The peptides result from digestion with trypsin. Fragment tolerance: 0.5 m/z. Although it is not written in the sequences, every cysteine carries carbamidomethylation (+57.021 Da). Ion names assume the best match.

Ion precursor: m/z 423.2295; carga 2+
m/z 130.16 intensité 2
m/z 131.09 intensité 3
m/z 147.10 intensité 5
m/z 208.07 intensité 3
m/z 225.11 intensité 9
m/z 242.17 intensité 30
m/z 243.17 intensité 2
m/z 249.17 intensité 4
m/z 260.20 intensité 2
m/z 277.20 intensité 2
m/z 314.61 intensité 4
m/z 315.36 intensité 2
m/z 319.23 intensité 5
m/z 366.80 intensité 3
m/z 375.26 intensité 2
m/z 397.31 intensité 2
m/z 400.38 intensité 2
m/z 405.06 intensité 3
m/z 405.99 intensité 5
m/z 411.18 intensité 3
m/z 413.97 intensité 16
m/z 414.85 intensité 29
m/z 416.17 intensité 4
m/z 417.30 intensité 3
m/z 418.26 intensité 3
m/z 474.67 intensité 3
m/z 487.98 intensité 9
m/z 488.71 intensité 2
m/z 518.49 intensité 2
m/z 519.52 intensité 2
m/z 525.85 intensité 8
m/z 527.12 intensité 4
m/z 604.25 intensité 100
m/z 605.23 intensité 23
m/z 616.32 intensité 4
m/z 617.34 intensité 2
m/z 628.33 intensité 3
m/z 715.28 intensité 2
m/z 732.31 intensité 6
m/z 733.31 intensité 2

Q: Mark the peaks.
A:
m/z 147.10: y1
m/z 319.23: y3
m/z 418.26: y4
m/z 604.25: y5
m/z 732.31: y6
m/z 366.80: y6++
m/z 242.17: b2
m/z 715.28: y6-NH3
m/z 225.11: b2-NH3
m/z 411.18: b3-NH3
m/z 413.97: prec-H2O++
m/z 605.23: y5 isotope
m/z 733.31: y6 isotope

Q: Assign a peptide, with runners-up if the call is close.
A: LQWVGDK
Conf.: 0.99

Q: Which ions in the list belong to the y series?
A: y1, y3, y4, y5 and y6.

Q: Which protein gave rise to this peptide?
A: CD109 antigen (CGI_10023706, K1QTV1), residues 775 to 781 (other genes whose proteins hold it: 1).

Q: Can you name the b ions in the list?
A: b2.

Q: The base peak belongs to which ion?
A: The peak at m/z 604.25 is y5: the last 5 residues (WVGDK), charge 1+.